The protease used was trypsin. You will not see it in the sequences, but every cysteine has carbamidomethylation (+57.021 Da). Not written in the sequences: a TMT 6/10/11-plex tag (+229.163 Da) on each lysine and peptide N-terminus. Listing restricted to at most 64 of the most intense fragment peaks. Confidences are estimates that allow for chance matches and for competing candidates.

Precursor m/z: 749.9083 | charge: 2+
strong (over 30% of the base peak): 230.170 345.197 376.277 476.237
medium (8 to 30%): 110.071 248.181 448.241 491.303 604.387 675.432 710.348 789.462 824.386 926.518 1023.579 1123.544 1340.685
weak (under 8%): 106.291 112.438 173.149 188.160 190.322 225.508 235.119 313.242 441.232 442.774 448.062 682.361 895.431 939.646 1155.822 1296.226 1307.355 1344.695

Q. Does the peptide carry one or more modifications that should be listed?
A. Modifications to report: none.

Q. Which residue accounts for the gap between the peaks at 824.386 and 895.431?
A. The two peaks differ by 71.045; this matches alanine (A), residue mass 71.037.

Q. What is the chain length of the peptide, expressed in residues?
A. 9 residues.

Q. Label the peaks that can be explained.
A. 376.28 = y1 +K, 491.30 = y2 +D, 604.39 = y3 +L, 675.43 = y4 +A, 789.46 = y5 +N, 926.52 = y6 +H, 1023.58 = y7 +P, 345.20 = b1 +D, 476.24 = b2 +M, 710.35 = b4 +PH, 824.39 = b5 +N, 895.43 = b6 +A, 1123.54 = b8 +LD, 448.24 = a2, 235.12 = int(PH), 110.07 = immonium H, 230.17 = cleaved tag

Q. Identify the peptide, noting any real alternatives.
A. DMPHNALDK
Match probability: 0.99
Other possibilities: none in contention

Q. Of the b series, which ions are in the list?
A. b1, b2, b4, b5, b6 and b8.

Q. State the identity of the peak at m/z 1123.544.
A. What appears at m/z 1123.544 is b8, namely the first 8 residues (DMPHNALD), charge 1+.

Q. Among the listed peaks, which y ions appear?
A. y1, y2, y3, y4, y5, y6 and y7.